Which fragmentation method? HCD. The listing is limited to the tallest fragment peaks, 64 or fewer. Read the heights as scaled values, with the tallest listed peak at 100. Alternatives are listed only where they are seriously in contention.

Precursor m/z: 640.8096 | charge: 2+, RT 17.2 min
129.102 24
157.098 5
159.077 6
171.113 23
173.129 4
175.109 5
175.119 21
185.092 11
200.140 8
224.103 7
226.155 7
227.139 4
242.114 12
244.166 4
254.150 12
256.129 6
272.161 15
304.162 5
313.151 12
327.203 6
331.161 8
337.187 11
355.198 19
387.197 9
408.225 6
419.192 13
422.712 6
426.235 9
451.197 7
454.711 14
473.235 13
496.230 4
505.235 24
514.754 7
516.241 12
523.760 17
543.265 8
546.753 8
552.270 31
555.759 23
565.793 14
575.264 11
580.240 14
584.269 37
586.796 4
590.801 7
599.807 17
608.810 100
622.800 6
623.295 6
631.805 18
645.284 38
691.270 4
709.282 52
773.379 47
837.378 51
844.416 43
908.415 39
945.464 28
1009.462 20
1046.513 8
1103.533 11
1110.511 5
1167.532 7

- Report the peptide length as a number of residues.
  Peptide length = 11 residues.

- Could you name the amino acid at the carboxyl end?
  Arginine, written R.

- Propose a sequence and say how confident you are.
  LGTTAKEEM[Oxidation]ER - 99%

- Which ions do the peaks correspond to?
  159.077	int(GT)
171.113	b2
175.119	y1
200.140	int(AK)
244.166	a3
254.150	b3-H2O
272.161	b3
304.162	y2
331.161	int(GTTA)
355.198	b4-H2O
387.197	y3-CH4SO
419.192	y6^2+
422.712	y7-CH4SO^2+
426.235	b5-H2O
451.197	y3
454.711	y7^2+
473.235	y8-CH4SO^2+
496.230	y8-H2O^2+
505.235	y8^2+
516.241	y4-CH4SO
523.760	y9-CH4SO^2+
546.753	y9-H2O^2+
552.270	y10-CH4SO^2+
555.759	y9^2+
575.264	y10-H2O^2+
580.240	y4
584.269	y10^2+
608.810	prec-CH4SO^2+
631.805	prec-H2O^2+
645.284	y5-CH4SO
691.270	y5-H2O
709.282	y5
773.379	y6-CH4SO
837.378	y6
844.416	y7-CH4SO
908.415	y7
945.464	y8-CH4SO
1009.462	y8
1046.513	y9-CH4SO
1103.533	y10-CH4SO
1110.511	y9
1167.532	y10

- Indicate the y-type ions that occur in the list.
  y1, y2, y3, y4, y5, y6, y7, y8, y9 and y10.